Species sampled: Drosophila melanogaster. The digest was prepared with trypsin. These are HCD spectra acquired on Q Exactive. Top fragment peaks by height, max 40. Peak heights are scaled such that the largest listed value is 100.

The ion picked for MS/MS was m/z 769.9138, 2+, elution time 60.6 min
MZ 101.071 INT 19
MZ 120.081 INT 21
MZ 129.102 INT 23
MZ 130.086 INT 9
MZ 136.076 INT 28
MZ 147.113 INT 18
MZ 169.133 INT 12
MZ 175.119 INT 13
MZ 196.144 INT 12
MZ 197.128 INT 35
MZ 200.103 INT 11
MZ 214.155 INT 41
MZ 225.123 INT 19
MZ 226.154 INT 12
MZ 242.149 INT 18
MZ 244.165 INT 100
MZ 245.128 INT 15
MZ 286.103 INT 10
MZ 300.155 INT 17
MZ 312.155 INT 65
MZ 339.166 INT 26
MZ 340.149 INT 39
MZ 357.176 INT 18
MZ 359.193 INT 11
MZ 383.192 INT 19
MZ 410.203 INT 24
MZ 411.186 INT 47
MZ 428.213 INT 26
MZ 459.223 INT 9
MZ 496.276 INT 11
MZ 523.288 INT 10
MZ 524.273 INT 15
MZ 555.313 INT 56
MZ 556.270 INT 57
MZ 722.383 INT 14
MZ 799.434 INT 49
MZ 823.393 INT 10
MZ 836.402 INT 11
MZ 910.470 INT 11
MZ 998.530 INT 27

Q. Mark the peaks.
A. 101.071 (a1), 120.081 (Imm-F), 129.102 (y1-H2O), 130.086 (y1-NH3), 147.113 (y1), 169.133 (PV-CO internal), 197.128 (PV internal), 200.103 (AQ internal), 214.155 (a2), 225.123 (b2-NH3), 226.154 (y2-H2O), 242.149 (b2), 244.165 (y2), 245.128 (PF internal), 300.155 (LDA internal), 312.155 (PVD internal), 339.166 (b3-H2O), 340.149 (b3-NH3), 357.176 (b3), 359.193 (y3), 410.203 (b4-H2O), 411.186 (b4-NH3), 428.213 (b4), 459.223 (FPVD internal), 523.288 (b5-H2O), 524.273 (b5-NH3), 555.313 (y5), 722.383 (b7-H2O), 799.434 (y7), 910.470 (y8-NH3), 998.530 (y9)

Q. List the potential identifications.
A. QLDAIAQPFPVDPK 99%

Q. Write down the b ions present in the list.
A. b2, b3 and b4.